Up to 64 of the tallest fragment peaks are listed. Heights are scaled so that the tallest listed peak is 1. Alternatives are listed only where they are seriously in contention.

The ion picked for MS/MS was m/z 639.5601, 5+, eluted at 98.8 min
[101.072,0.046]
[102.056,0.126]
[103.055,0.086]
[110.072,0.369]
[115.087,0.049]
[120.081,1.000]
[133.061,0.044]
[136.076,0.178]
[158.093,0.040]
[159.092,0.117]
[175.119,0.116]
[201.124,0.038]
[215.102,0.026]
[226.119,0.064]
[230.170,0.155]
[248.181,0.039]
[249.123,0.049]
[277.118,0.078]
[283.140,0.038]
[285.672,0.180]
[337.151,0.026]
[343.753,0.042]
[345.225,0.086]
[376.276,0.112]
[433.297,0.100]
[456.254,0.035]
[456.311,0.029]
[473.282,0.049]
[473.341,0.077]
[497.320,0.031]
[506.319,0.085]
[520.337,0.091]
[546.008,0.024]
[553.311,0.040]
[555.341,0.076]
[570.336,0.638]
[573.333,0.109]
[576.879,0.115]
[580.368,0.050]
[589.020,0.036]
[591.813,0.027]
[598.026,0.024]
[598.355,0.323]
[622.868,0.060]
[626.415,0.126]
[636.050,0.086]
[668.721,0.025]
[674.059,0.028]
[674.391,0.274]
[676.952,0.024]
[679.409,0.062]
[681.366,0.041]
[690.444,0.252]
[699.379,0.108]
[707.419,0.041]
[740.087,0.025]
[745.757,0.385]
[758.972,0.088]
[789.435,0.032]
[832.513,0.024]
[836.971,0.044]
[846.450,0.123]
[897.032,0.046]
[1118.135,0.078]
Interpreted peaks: y1 +R 175.119; y3 +GI 345.225; y4 +Q 473.282; y5 +P 570.336; y5^2+ 285.672; y6 +E 699.379; y7 +F 846.450; b2^2+ +[TMT6plex]-VK[TMT6plex] 343.753; b4^2+ +PQ 456.311; b5^2+ +Q 520.337; b6^2+ +L 576.879; b7^2+ +V 626.415; b8^2+ +Q 690.444; b9^2+ +H 758.972; b9^3+ 506.319; b10^2+ +F 832.513; b10^3+ 555.341; b11^2+ +E 897.032; b11^3+ 598.355; b12^3+ +I 636.050; b13^3+ +D 674.391; b14^3+ +V 707.419; b15^2+ +D 1118.135; b15^3+ 745.757; y1-NH3 158.093; y4-NH3 456.254; y5-NH3 553.311; y6-H2O 681.366; internal DV 215.102; internal PQ 226.119; internal FE-CO 249.123; internal FE 277.118; internal PQG 283.140; immonium Q 101.072; immonium E 102.056; immonium H 110.072; immonium F 120.081; tag ion 230.170
Proposed sequence: [TMT6plex]-VK[TMT6plex]PQQLVQHFEIDVDIFEPQGIR
Match confidence: 0.99
Modifications: a TMT 6/10/11-plex tag on the N-terminus and a TMT 6/10/11-plex tag on K2; Calculated mass: 3192.7701 Da; Backbone bonds with an ion: 19 of 22; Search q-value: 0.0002; From protein: Inter-alpha-trypsin inhibitor heavy chain H1 (ITIH1, Q0VCM5); Position in protein: 176-198; Taxon: Bos taurus; Precursor neutral mass: 3192.764 Da

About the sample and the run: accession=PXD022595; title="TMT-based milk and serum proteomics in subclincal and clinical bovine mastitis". Sampled organism(s): Bos taurus. BCA protein assay; 35 µg protein reduced (DTT), alkylated (IAA), acetone-precipitated, trypsin-digested; TMT sixplex labelling with pooled internal standard; DDA LC-MS/MS on Q Exactive. Sample details: material: serum. The enzyme used for digestion was trypsin. Spectrometer: Q Exactive.